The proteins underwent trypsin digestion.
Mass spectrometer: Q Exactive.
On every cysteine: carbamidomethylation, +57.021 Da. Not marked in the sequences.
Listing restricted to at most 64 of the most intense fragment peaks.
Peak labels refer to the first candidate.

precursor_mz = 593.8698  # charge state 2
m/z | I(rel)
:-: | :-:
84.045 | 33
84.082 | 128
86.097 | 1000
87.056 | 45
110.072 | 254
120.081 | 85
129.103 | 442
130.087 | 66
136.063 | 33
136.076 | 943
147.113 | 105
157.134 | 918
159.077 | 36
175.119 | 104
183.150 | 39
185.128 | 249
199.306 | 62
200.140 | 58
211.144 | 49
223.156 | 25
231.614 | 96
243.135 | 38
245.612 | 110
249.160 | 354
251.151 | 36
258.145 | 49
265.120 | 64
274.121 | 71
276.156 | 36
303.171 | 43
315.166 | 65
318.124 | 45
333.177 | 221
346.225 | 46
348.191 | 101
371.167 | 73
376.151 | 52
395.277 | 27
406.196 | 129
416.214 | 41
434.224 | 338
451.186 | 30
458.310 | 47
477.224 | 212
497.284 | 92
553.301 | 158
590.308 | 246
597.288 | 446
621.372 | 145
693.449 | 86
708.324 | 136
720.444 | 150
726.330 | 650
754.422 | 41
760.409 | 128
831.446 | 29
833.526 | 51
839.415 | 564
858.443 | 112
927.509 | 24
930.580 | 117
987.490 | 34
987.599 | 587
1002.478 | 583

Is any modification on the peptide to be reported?
No, there is none to report.

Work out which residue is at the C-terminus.
R, arginine.

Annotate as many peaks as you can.
175.119 → y1+
458.310 → y4+
621.372 → y5+
720.444 → y6+
833.526 → y7+
930.580 → y8+
987.599 → y9+
200.140 → b2+
84.082 → imm. K-NH3
86.097 → imm. L/I
136.076 → imm. Y

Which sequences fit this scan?
AKGPLVYGLIR
How sure: 0.99
Likely co-fragmented peptide: AIYLEYTGEK/2 at m/z 593.80, with y1+ 147.113, b2+ 185.128, y2+ 276.156, y3+ 333.177, b3+ 348.191, y4+ 434.224, y5+ 597.288, y6+ 726.330, y7+ 839.415, y8+ 1002.478